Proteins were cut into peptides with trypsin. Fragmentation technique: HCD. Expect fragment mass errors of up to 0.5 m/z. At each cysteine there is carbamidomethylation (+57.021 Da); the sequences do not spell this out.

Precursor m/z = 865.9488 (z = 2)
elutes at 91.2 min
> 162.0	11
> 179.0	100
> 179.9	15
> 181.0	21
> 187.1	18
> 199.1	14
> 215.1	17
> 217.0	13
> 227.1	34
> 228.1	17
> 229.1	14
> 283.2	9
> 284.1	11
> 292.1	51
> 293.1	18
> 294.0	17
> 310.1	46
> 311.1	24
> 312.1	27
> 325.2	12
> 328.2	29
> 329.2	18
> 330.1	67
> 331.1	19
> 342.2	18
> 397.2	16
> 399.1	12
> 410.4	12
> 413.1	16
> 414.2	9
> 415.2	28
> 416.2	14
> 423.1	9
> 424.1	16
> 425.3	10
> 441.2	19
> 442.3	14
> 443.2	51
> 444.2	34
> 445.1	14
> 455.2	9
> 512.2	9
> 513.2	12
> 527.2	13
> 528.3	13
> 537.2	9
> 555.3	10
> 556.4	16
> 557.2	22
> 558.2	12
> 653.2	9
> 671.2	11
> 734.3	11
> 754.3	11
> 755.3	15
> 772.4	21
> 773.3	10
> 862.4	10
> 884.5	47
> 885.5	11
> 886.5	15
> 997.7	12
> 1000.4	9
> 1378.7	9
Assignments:
y1-NH3: 162.0
y1: 179.0
a2: 187.1
b2: 215.1
y2: 292.1
b3-H2O: 312.1
b3: 330.1
a4: 415.2
b4: 443.2
a5: 528.3
b5: 556.4
b7-H2O: 754.3
b7: 772.4
b7 isotope: 773.3
Suggested sequence: ITDLITDLNPETILC
Match probability: 0.99
Other contenders: -
Calculated monoisotopic mass: 1729.8808 Da
Error: +1.3 ppm
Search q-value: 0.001
Measured neutral mass: 1729.883 Da
Cleavage: one end was not made by the enzyme
Residues the ladder does not order: I1-T2, T6-D7, L8-I13